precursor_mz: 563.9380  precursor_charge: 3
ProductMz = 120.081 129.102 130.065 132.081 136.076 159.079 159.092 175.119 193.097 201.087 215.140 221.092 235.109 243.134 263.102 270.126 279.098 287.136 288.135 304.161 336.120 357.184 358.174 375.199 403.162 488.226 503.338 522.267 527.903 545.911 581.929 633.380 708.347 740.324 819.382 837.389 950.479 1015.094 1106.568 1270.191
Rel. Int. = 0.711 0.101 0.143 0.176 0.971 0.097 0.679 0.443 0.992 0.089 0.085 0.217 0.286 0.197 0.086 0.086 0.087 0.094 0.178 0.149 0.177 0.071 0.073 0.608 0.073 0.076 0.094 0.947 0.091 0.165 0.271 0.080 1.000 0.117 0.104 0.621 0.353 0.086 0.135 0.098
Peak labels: imm(F) (120.081); imm(Y) (136.076); imm(W) (159.092); y1 (175.119); a2 (193.097); int. AE (201.087); int. LE-CO (215.140); b2 (221.092); int. DF-CO (235.109); int. LE (243.134); int. DF (263.102); int. YD (279.098); y2-NH3 (287.136); y2 (304.161); b3 (336.120); y3-NH3 (358.174); y3 (375.199); y4 (522.267); y5 (708.347); b7 (740.324); y6-H2O (819.382); y6 (837.389); y7 (950.479); y9 (1106.568)
Shortlist:
  GYDFTGVLEWFAER, probability 99%
Modifications: none | Calculated mass: 1688.7835 Da | Bond coverage: 10 of 13 | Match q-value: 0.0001 | Neutral mass: 1688.792 Da | Order not shown by the fragments: G1-Y2, F4-T5, G6-V7

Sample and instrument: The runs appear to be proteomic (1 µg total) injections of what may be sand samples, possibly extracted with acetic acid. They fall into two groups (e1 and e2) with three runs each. The peptides come from proteins digested with trypsin. Spectra were acquired by HCD fragmentation.